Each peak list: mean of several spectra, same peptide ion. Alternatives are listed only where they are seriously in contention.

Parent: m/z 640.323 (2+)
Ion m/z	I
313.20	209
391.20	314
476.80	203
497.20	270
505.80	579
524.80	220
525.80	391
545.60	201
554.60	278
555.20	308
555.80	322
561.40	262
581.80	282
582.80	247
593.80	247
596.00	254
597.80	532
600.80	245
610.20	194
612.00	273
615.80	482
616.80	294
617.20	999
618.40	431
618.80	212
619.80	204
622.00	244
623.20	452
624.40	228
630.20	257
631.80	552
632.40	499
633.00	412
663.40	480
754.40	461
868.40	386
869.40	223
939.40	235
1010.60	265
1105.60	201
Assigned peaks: 313.20 = a4+, 391.20 = y3+, 505.80 = y9++, 555.20 = y10++, 612.00 = y11++, 617.20 = y5+, 663.40 = b7+, 754.40 = y6+, 868.40 = y7+, 869.40 = y7+ M+1, 939.40 = y8+, 1010.60 = y9+, 1105.60 = b11+
Peptide: GLVAANHPESER
ID confidence: confident
Mods: none | Chemical formula: C53H86N18O19 | Bonds covered: 9 of 11

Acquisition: Species: Danio rerio. How were the ions fragmented? By CID. Fragment masses are of low resolution, good to about 0.5 m/z.